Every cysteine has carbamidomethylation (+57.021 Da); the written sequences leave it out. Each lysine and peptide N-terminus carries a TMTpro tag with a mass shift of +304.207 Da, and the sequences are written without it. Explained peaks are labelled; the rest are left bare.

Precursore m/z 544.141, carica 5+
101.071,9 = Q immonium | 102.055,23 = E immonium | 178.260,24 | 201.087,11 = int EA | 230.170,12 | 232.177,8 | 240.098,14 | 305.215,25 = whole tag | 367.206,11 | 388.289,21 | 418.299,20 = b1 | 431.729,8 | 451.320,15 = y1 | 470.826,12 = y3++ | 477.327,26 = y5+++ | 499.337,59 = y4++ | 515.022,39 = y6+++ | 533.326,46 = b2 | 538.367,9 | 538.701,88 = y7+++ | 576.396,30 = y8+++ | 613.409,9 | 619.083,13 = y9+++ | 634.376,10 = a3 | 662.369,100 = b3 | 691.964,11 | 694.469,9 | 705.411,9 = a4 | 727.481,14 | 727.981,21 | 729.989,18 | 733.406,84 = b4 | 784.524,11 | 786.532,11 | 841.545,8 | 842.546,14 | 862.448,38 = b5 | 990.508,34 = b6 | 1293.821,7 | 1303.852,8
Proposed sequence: LDEAEQLALKGGKK [0.50]; or LDEAEQIALKGGKK [0.50]

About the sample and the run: Taxon: Mus musculus. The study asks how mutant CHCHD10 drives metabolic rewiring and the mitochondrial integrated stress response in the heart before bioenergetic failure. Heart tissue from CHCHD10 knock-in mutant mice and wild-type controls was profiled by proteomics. Experimental condition: material: heart. The proteins were cleaved with trypsin. Measured on Orbitrap Fusion Lumos (HCD).